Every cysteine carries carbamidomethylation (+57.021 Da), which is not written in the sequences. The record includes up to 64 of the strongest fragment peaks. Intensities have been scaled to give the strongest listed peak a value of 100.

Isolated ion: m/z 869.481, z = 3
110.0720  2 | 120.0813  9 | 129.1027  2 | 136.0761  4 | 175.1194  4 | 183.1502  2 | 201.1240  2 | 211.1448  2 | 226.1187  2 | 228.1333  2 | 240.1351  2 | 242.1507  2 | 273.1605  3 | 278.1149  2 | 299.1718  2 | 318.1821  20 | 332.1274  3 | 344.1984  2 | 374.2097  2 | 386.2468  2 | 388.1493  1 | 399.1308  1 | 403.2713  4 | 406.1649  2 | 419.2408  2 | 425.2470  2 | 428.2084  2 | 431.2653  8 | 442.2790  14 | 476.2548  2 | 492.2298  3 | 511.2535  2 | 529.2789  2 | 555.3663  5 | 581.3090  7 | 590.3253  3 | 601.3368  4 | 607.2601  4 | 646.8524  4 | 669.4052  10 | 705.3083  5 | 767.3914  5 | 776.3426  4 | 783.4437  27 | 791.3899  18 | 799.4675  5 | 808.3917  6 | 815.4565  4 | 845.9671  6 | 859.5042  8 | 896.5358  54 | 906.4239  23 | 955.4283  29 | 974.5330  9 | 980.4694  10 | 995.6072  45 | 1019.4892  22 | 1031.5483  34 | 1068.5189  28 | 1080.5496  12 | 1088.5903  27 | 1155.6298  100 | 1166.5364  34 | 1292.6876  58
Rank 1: GLFLIDKEGVLQ(deam)HCVINNLPLGR
Estimated confidence: moderate
Alternative assignments: GLFLIDKEGVLQHCVINNLPLGR selected as M+1 [very weak]
Protein match: Peroxiredoxin (BN1205_006520, A0A0F7V741)
Species: Toxoplasma gondii
Explained peaks, taking the likeliest candidate:
110.07  H immonium
120.08  F immonium
175.12  y1
183.15  internal LP-CO
211.14  internal LP
228.13  internal IN
318.18  b3
403.27  a4
425.25  y4-NH3
431.27  b4
442.28  y4
555.37  y5
646.85  y11++
669.41  y6
783.44  y7
845.97  y15++
896.54  y8
974.53  y17++
995.61  y9
1088.59  y19++
1155.63  y10
1292.69  y11

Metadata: Organisms in this study: Homo sapiens and Toxoplasma gondii RH. Proteins were cut into peptides with trypsin. The experiment used Q Exactive HF as its mass spectrometer.